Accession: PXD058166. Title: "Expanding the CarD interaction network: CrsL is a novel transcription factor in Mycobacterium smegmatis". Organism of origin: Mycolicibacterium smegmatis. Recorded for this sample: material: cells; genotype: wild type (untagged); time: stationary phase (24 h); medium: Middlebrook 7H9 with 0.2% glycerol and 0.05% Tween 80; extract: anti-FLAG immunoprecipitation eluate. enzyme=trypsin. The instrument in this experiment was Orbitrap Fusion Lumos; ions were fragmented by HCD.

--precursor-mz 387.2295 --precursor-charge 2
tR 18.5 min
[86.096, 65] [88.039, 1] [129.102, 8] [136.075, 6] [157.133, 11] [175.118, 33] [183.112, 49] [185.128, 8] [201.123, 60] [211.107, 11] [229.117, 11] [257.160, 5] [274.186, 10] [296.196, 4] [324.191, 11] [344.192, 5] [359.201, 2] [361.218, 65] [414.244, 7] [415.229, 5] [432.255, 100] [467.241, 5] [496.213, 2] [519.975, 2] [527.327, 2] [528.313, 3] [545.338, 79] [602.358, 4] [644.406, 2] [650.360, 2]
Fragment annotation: y1 +R at 175.12, y2 +V at 274.19, y3 +S at 361.22, y4 +A at 432.26, y5 +L at 545.34, y6 +V at 644.41, b2 +EV at 229.12, y2-NH3 at 257.16, y3-NH3 at 344.19, y4-H2O at 414.24, y4-NH3 at 415.23, y5-H2O at 527.33, y5-NH3 at 528.31, b2-H2O at 211.11, b3-H2O at 324.19, a2 at 201.12, int(LA-CO) at 157.13, int(LA) at 185.13, immonium L/I at 86.10
Match: EVLASVR
Assignment confidence: confident
Other contenders: none in contention
Molecular formula: C33H60N10O11
Monoisotopic mass: 772.4443 Da
Matched intensity: 85%
From protein: Diacylglycerol kinase catalytic region (MSMEI_1879, I7G5B6)
Position in protein: 182-188
Measured neutral mass: 772.444 Da
Residues the ladder does not order: none